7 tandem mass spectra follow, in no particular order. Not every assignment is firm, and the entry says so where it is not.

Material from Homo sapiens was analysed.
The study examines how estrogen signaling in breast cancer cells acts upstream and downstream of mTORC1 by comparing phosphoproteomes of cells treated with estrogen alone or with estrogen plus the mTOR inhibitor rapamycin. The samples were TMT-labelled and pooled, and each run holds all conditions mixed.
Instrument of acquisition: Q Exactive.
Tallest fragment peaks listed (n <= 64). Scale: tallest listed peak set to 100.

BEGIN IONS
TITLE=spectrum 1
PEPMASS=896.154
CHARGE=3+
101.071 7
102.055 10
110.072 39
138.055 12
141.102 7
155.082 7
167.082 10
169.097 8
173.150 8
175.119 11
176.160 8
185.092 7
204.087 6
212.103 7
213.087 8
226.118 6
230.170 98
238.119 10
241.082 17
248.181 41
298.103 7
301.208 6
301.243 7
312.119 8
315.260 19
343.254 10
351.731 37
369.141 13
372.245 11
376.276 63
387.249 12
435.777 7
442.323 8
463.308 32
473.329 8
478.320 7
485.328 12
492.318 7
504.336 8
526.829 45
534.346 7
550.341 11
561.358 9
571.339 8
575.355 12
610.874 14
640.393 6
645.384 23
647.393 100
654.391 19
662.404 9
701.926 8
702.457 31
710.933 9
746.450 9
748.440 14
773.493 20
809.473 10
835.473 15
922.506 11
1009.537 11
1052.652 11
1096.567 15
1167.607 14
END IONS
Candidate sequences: unassigned

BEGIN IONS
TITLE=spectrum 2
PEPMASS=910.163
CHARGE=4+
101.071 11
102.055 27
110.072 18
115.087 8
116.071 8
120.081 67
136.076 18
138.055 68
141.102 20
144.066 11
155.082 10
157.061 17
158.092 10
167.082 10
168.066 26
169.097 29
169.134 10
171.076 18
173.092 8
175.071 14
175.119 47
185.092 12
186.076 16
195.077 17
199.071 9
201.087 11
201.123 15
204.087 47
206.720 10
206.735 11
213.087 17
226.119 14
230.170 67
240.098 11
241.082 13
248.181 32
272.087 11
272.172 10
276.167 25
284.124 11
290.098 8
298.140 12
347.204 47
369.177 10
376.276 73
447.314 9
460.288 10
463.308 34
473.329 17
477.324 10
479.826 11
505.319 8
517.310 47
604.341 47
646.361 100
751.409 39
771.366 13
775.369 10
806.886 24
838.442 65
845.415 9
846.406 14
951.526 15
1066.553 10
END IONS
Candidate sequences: no reliable match

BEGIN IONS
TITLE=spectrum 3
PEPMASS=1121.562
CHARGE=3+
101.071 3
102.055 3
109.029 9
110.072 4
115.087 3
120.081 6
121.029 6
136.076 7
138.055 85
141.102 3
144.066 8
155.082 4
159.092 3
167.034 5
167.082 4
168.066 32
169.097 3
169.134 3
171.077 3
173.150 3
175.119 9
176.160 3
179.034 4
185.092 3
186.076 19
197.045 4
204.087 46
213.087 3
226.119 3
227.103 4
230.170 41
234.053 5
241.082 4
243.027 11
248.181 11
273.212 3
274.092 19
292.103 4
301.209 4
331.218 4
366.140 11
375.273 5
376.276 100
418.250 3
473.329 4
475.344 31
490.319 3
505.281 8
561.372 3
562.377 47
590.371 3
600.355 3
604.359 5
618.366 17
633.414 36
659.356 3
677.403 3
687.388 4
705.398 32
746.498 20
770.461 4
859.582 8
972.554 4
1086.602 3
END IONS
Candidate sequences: none found

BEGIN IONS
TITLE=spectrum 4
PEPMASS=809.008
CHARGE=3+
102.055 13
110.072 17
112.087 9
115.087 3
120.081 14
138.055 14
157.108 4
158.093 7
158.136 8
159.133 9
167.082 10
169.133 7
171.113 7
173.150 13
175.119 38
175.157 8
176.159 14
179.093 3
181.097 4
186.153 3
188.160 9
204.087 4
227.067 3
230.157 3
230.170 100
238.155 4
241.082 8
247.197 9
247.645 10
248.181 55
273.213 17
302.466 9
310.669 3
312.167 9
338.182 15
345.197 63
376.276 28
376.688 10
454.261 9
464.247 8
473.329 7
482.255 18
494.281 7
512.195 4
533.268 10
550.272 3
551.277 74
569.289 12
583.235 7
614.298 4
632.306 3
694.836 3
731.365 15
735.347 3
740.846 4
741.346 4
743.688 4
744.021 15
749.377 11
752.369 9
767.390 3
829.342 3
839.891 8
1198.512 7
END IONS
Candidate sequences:
1. (tmt)-DHS(ph)PTPS(ph)VFNSDEERYR (confidence 0.65)
2. (tmt)-DHSPT(ph)PS(ph)VFNSDEERYR (confidence 0.20)
3. (tmt)-DHS(ph)PTPSVFNS(ph)DEERYR (confidence 0.10)
These differ only in where the modification sits.
Ions assigned for the first candidate:
175.12  y1+
338.18  y2+
494.28  y3+
247.65  y3++
312.17  y4++
752.37  y5+
376.69  y5++
345.20  b1+
482.26  b2+
157.11  y1-H2O+
158.09  y1-NH3+
735.35  y5-NH3+
1198.51  y9-NH3+
740.85  y12-H3PO4++
839.89  y14-H3PO4++
464.25  b2-H2O+
551.28  b3-H3PO4+
749.38  b5-H3PO4+
829.34  b5-H2O+
454.26  a2+
102.06  immonium E
110.07  immonium H
112.09  immonium R-NH3
120.08  immonium F
230.17  intact tag
741.35  y12-H3PO4++ 13C

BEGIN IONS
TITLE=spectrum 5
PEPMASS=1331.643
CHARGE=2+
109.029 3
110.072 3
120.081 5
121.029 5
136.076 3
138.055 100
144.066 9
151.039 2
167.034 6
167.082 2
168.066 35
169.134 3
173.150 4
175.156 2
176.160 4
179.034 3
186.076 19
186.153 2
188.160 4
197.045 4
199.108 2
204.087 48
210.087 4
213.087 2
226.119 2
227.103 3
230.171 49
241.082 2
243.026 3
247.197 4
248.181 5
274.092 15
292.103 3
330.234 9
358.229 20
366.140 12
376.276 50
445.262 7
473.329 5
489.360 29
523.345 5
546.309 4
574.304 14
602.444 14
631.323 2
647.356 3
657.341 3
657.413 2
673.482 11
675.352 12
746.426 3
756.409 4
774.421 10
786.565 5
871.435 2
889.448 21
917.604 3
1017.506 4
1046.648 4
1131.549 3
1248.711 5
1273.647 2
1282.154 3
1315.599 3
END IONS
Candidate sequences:
1. (tmt)-QSETVDQNS(ph)DSDEMLAILK(tmt) as its M+1 isotope (confidence 0.95)
Monoisotopic mass: 2660.2658 Da
Ions assigned:
376.28  y1+
489.36  y2+
602.44  y3+
673.48  y4+
786.57  y5+
917.60  y6+
1046.65  y7+
1248.71  y9+
358.23  b1+
445.26  b2+
574.30  b3+
675.35  b4+
774.42  b5+
889.45  b6+
1017.51  b7+
1131.55  b8+
657.34  b4-H2O+
756.41  b5-H2O+
871.44  b6-H2O+
1315.60  b10-H3PO4+
330.23  a1+
546.31  a3+
647.36  a4+
746.43  a5+
1282.15  parent-H3PO4++
230.17  intact tag

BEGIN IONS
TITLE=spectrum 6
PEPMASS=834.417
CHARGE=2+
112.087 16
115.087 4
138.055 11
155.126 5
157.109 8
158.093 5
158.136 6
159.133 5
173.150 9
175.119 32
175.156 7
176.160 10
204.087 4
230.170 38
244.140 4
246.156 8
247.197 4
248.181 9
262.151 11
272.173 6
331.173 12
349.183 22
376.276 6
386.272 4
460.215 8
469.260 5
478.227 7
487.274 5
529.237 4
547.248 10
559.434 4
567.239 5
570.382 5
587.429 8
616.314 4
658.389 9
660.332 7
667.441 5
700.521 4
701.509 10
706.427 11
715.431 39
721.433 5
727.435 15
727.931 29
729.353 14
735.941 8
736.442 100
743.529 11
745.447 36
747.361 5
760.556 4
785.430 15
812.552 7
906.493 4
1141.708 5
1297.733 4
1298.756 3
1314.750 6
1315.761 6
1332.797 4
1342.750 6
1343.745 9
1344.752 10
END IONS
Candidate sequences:
1. (tmt)-K(tmt)RS(ph)IS(ph)ESSR (confidence 0.55)
2. (tmt)-K(tmt)RS(ph)ISESS(ph)R (confidence 0.25)
3. (tmt)-K(tmt)RS(ph)ISES(ph)SR (confidence 0.20)
These differ only in where the modification sits.
Ions assigned for the first candidate:
175.12  y1+
262.15  y2+
349.18  y3+
478.23  y4+
587.43  b1+
743.53  b2+
660.33  b6++
747.36  b8++
157.11  y1-H2O+
158.09  y1-NH3+
244.14  y2-H2O+
331.17  y3-H2O+
460.22  y4-H2O+
547.25  y5-H3PO4+
812.55  b3-H3PO4+
559.43  a1+
785.43  parent-H3PO4++
112.09  immonium R-NH3
230.17  intact tag

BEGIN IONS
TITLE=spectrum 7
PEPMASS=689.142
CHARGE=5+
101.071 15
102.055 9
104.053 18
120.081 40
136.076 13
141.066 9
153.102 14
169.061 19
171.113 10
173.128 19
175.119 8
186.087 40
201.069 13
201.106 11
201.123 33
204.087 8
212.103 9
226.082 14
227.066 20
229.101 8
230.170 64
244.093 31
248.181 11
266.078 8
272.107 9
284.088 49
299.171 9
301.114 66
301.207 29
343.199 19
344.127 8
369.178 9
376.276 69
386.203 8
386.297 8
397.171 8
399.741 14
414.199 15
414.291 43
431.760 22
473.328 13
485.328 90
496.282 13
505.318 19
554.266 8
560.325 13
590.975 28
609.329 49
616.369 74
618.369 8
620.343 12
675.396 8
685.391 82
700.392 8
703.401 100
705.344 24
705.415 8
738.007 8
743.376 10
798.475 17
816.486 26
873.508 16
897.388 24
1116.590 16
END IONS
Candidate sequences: unassigned